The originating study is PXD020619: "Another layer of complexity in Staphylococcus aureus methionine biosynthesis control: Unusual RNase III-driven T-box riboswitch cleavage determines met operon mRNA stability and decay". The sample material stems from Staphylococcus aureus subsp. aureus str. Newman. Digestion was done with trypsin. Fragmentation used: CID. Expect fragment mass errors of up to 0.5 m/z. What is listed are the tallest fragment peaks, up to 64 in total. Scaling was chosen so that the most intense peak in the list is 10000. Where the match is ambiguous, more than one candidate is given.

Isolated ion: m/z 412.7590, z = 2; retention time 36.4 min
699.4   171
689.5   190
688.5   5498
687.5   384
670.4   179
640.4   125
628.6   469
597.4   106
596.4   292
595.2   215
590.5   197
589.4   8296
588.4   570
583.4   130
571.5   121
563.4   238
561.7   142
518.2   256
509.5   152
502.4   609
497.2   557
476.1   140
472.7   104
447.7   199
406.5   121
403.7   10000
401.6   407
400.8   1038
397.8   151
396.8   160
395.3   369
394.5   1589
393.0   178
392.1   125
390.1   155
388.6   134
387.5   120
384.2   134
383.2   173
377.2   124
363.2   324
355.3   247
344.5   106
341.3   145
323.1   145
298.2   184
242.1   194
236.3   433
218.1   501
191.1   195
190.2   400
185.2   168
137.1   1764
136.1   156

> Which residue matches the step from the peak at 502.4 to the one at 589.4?
Taking the difference yields 87.0, in agreement with serine (S), residue mass 87.0.

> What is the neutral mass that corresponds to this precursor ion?
The calculation (m/z − 1.00728) × 2 returns 823.503 Da.

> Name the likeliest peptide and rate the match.
K[Label:13C(6)15N(2)]VSFLGR[Label:13C(6)15N(4)]
Match confidence: 99%
Could also be: none found

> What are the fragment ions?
{"355.3": "y3", "502.4": "y4", "589.4": "y5", "688.5": "y6", "236.3": "b2", "218.1": "b2-H2O", "403.7": "precursor-H2O++", "590.5": "y5 13C", "689.5": "y6 13C"}

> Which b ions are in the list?
b2.

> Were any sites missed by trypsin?
No.